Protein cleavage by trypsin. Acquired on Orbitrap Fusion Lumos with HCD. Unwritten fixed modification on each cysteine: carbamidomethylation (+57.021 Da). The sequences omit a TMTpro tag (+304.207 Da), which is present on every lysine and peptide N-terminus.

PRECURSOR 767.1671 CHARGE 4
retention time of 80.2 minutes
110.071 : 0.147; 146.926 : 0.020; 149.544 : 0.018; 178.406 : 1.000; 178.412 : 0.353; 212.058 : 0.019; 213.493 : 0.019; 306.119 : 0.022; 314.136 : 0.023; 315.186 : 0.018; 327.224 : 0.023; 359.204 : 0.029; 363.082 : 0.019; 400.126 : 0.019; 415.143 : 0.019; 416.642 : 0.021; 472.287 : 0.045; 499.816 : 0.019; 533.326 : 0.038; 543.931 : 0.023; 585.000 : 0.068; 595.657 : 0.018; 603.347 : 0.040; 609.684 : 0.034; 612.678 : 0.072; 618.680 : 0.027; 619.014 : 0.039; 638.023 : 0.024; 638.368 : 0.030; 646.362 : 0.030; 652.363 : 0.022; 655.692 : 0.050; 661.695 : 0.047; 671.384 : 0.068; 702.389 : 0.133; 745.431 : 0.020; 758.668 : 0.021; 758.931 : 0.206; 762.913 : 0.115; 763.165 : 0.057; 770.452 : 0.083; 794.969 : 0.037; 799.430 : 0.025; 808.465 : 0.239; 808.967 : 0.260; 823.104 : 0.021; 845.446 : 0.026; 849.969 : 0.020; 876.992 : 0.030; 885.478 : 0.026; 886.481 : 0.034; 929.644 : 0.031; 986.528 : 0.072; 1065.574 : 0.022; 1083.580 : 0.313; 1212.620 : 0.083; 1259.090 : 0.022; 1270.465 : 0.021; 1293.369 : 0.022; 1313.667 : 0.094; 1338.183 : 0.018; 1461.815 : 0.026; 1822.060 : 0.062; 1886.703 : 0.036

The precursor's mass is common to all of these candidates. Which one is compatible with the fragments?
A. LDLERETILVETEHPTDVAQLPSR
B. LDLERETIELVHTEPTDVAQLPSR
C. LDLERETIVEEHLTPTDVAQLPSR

(B)

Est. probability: 0.99
Explained peaks:
1083.580	y10
808.967	b11^2 13C
808.465	b11^2
758.931	b10^2
110.071	imm. H
702.389	b9^2
762.913	p-NH3^4
1313.667	y12
770.452	y7
1212.620	y11
986.528	y9
585.000	b12^3
671.384	y6
763.165	p-NH3^4 13C
661.695	b14^3
472.287	y4
619.014	b13^3 13C
533.326	b2
876.992	b12^2
359.204	y3
618.680	b13^3
885.478	y8
314.136	internal-PTD
1065.574	y10-H2O